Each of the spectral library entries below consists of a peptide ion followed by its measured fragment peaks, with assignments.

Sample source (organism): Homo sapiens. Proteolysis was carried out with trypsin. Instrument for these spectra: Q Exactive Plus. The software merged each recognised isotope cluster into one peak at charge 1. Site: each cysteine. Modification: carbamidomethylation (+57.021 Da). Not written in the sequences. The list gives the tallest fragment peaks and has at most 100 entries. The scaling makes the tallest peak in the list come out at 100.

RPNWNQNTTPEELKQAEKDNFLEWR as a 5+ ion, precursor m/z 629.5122
[
peak 101.071 2 Q immonium
peak 129.102 4
peak 130.065 5
peak 159.091 4 W immonium
peak 175.107 2 int. TT-CO
peak 203.102 1 int. TT
peak 216.098 3 int. NT
peak 254.161 6 b2
peak 301.128 1 int. NW
peak 361.197 5 y2
peak 368.204 5 b3
peak 490.238 2 y3
peak 539.255 2
peak 603.322 3 y4
peak 615.553 2
peak 619.297 2
peak 622.503 2
peak 622.702 2
peak 622.904 5
peak 623.102 2
peak 626.106 2 parent-NH3^5
peak 626.307 2 parent-NH3^5 iso1
peak 668.323 13 b5
peak 685.353 3
peak 706.355 1
peak 709.837 2 y11-NH3++
peak 718.355 3 y11++
peak 751.403 1
peak 779.354 2 b6-NH3
peak 782.393 1 y12++
peak 796.385 9 b6
peak 820.395 1
peak 820.742 3
peak 839.429 1
peak 903.956 1
peak 1011.470 2 b8
peak 1017.999 1
peak 1033.457 2
peak 1094.505 1 b9-H2O
peak 1107.559 6 y8
peak 1144.634 1
peak 1436.690 1 y23-H2O++
peak 1676.871 2 y13
peak 1890.035 10
peak 2014.982 2 y16-NH3
peak 2032.011 100 y16
peak 2115.046 1 y17-H2O
peak 2133.040 2
peak 2133.056 20 y17
peak 2172.060 2
peak 2234.118 6 y18
peak 2235.088 2
peak 2330.132 8 y19-H2O
peak 2332.103 3
peak 2348.140 8 y19
peak 2440.168 1
peak 2441.139 3
]
Confidence: almost certain